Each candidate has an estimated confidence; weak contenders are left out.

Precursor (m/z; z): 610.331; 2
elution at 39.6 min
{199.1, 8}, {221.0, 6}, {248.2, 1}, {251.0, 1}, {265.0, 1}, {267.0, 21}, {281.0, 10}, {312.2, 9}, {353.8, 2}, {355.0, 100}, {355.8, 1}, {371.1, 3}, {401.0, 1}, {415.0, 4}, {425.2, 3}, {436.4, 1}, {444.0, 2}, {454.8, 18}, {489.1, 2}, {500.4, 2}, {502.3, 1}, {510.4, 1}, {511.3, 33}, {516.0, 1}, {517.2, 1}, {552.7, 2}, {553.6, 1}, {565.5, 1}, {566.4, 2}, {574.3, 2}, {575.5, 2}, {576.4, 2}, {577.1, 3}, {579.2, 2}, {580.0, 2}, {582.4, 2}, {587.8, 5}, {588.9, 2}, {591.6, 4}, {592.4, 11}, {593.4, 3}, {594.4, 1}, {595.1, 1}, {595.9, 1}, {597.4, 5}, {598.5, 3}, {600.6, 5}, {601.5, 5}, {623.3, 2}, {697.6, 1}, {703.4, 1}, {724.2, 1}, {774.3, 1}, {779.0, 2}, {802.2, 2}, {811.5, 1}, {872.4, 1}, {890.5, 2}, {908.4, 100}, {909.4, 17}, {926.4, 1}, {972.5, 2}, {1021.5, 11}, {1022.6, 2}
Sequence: VVIPSTPYDTK
Confidence: 0.99
Elemental formula: C56H90N12O18
Bonds covered: 3 of 10
From protein: Alpha-ketoacid dehydrogenase subunit beta (pdhB, Q9Y8I6)
Position in protein: 147-157
Protein's organism: Haloferax volcanii
Precursor neutral mass: 1218.647 Da
Residues the ladder does not order: P4-T6, P7-K11
What each peak is: {"199.1": "b2", "312.2": "b3", "454.8": "y8(2+)", "511.3": "y9(2+)", "597.4": "b6", "601.5": "p-H2O(2+)", "908.4": "y8", "909.4": "y8 M+1", "1021.5": "y9", "1022.6": "y9 M+1"}

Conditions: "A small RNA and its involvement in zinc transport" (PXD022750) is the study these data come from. Sample: Haloferax volcanii. Sample details: strain: H66; genotype: wild type; material: cells; extract: cytosolic fraction; medium: Hv-Ca medium with uracil; time: exponential phase (OD650 0.6-0.74). Proteolytic enzyme: trypsin. The spectra come from LTQ Orbitrap Velos, and fragmentation was by CID. Fragments were measured at unit resolution, so match them within 0.5 m/z.